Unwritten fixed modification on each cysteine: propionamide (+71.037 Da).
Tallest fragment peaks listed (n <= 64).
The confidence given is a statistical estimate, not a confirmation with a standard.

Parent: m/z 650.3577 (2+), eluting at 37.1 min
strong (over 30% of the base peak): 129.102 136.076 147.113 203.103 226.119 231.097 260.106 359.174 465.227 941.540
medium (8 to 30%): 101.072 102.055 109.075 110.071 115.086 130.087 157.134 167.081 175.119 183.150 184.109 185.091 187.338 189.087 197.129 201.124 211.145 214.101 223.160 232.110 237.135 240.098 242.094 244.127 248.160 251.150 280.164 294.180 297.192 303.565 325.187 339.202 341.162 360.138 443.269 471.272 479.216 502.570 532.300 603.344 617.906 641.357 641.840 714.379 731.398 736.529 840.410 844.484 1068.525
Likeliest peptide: QMVPLQASAQVK (prob. 0.99)
Mods: none; Chemical formula: C56H98N16O17S; Theoretical neutral mass: 1298.7017 Da; Source protein: Solute carrier family 22 member 6 (SLC22A6, Q864Z3); Observed mass: 1298.701 Da
Assignments: 101.072 = a1, 129.102 = y1-H2O, 130.087 = y1-NH3, 147.113 = y1, 232.110 = a2, 242.094 = b2-H2O, 260.106 = b2, 339.202 = int. PLQ, 341.162 = b3-H2O, 359.174 = b3, 471.272 = y9++, 532.300 = y5, 603.344 = y6, 641.357 = p-H2O++, 641.840 = p-NH3++, 714.379 = y7-NH3, 731.398 = y7, 844.484 = y8, 941.540 = y9

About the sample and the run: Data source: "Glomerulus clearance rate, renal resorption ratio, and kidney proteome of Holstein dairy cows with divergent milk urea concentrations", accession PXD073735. This one is from Bos taurus. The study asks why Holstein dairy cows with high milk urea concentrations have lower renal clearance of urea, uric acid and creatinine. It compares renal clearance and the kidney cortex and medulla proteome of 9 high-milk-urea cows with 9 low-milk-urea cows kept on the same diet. Sample conditions: strain: German Holstein; material: kidney cortex and medulla; medium: total mixed ration, 15% crude protein. For digestion, trypsin was used. Measurements were performed with Q Exactive HF as the instrument.